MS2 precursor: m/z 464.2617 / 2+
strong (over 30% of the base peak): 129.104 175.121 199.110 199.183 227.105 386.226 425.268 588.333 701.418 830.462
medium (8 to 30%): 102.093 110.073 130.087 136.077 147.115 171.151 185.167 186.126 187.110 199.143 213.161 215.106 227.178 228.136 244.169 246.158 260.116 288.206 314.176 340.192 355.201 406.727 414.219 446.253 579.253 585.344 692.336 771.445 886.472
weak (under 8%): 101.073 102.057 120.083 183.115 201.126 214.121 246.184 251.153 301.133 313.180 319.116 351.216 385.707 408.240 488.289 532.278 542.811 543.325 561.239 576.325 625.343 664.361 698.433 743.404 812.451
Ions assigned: 102.057 = E immonium; 110.073 = H immonium; 136.077 = Y immonium; 175.121 = y1; 199.110 = a2; 227.105 = b2; 251.153 = internal HI; 288.206 = y2; 301.133 = internal YH; 340.192 = b3; 351.216 = y5^2; 406.727 = y6-H2O^2; 408.240 = y3-NH3; 414.219 = internal LYH; 425.268 = y3; 588.333 = y4; 701.418 = y5; 812.451 = y6-H2O; 830.462 = y6
Best hit: PELYHIR [99%]
Modifications: none
Theoretical neutral mass: 926.4974 Da
Mass error: +12.3 ppm
Backbone bonds with an ion: 6 of 6
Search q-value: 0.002
Observed mass: 926.509 Da
Order not fixed by the main ion series: none

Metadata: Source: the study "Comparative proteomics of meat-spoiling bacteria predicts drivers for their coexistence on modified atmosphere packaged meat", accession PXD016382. Conditions of this sample: material: bacterial cells; medium: meat simulation medium; time: exponential growth phase. Cleavage enzyme: trypsin. Fragmentation: HCD; instrument: Q Exactive HF-X.